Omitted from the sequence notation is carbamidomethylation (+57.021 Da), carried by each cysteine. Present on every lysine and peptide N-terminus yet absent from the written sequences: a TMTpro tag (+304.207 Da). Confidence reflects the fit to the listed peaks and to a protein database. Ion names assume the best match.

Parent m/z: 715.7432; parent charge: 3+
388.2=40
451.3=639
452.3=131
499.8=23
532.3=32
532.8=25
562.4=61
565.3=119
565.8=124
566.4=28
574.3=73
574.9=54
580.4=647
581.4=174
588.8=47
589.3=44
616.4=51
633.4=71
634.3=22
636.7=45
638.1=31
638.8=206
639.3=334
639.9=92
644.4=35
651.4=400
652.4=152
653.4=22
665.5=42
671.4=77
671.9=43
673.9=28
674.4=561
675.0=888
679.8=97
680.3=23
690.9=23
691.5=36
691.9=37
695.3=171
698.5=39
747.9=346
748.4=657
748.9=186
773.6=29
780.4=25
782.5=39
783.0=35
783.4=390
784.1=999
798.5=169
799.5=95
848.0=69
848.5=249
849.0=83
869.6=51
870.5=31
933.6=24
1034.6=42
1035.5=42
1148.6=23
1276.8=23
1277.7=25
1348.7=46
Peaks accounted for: 451.3 = y1, 580.4 = y2, 651.4 = y3, 798.5 = y4, 869.6 = y5, 499.8 = y6^2+, 644.4 = b3, 773.6 = b4, 933.6 = b5, 1034.6 = b6, 574.3 = b7^2+, 1276.8 = b8, 639.3 = b8^2+, 674.4 = b9^2+, 748.4 = b10^2+, 783.4 = b11^2+, 848.0 = b12^2+, 562.4 = y2-H2O, 633.4 = y3-H2O, 780.4 = y4-H2O, 565.3 = b7-H2O^2+, 616.4 = a3, 452.3 = y1 iso1, 581.4 = y2 iso1, 634.3 = y3-H2O iso1, 652.4 = y3 iso1, 799.5 = y4 iso1, 870.5 = y5 iso1
Possible sequences:
  LLIECTLEAFAEK (almost certain, 99%)
Molecular formula: C85[13C]14H163N17[15N]4O28S | Matched intensity: 54% | Bond coverage: 10 of 12 | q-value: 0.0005 | Source protein: Phosphoribosylformylglycinamidine synthase subunit PurL (purL, A0A291QBA2) | Precursor neutral mass: 2144.208 Da | Residues the ladder does not order: L1-I3

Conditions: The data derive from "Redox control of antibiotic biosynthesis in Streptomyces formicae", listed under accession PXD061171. Source organism: Streptomyces formicae. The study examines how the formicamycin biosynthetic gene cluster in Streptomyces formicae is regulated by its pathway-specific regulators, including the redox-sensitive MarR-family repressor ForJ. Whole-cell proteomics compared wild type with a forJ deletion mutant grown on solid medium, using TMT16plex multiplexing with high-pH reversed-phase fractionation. Conditions of this sample: material: whole-cell biomass; medium: SFM agar; time: 5 days growth. Peptides were generated by digestion with trypsin. Setup: Orbitrap Eclipse, CID. Fragment m/z values are accurate only to about 0.5.